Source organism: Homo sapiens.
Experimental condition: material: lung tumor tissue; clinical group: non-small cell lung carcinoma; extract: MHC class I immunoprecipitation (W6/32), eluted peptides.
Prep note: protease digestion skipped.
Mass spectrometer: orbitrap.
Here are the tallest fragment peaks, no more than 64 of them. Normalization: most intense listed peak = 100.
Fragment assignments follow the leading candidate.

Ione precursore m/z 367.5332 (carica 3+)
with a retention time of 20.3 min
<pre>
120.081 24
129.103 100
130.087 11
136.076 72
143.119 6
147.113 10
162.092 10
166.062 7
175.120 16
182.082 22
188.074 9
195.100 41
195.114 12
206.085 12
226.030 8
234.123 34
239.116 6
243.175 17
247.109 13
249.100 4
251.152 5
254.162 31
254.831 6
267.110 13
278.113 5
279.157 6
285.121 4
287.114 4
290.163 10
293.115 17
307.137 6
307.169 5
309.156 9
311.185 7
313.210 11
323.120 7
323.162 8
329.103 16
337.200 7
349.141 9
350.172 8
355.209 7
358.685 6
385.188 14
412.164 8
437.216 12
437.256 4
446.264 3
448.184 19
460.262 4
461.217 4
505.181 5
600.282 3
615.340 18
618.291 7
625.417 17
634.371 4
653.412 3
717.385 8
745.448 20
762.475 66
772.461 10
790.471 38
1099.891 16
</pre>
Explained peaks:
mz,ion
136.076,Y immonium
762.475,a7
790.471,b7
254.162,b2
182.082,y1
448.184,y3
293.115,y2-H2O
625.417,a6
437.216,internal-GIHE
772.461,b7-H2O
355.209,b3
337.200,b3-H2O
618.291,y5
634.371,internal-PTKGIH
460.262,b8(2+)
653.412,b6
600.282,y5-H2O
Proposed sequence: RPTKGIHEY (confident)
Modified residues: none; Theoretical neutral mass: 1099.5774 Da; Precursor error: +0.3 ppm; Cleavages seen: 6 of 8; Organism: Homo sapiens